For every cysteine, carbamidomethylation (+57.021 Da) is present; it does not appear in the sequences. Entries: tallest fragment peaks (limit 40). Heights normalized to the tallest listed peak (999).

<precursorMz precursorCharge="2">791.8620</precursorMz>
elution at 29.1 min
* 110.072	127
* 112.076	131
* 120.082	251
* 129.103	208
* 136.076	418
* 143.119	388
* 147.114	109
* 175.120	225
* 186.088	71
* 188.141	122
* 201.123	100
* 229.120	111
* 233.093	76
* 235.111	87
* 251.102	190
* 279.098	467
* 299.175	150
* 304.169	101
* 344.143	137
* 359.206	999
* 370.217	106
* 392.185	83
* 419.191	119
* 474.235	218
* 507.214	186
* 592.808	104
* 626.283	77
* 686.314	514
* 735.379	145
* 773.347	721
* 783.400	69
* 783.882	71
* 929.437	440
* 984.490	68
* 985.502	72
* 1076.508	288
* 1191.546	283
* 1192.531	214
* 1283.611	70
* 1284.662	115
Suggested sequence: YDLDFK(+27.99)SPDDPSR, 0.90
Modifications: formylation on K6; Molecular formula: C69H99N17O26; Calculated mass: 1581.6947 Da; Explained intensity: 66%; Backbone bonds with an ion: 9 of 12; From protein: Alpha-enolase (ENO1, P06733); Residues whose order the peaks leave open: Y1-D2, P8-D9, P11-S12
Fragment ions: {"175.12": "y1 +R", "359.21": "y3 +PS", "474.24": "y4 +D", "686.31": "y6 +PD", "773.35": "y7 +S", "929.44": "y8 +K(+27.99)", "1076.51": "y9 +F", "1191.55": "y10 +D", "279.10": "b2 +YD", "392.19": "b3 +L", "507.21": "b4 +D", "251.10": "a2", "201.12": "int. DL-CO", "229.12": "int. DL", "304.17": "int. FK(+27.99)", "120.08": "imm. F", "136.08": "imm. Y"}

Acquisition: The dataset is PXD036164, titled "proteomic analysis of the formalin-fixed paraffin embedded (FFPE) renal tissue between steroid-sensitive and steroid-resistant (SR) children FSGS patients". The sample comes from Homo sapiens. Sample details: material: kidney biopsy, formalin-fixed paraffin-embedded; clinical group: focal segmental glomerulosclerosis (children). Digestion was done with trypsin. Peptides were fragmented with HCD and the spectra were recorded on Q Exactive HF.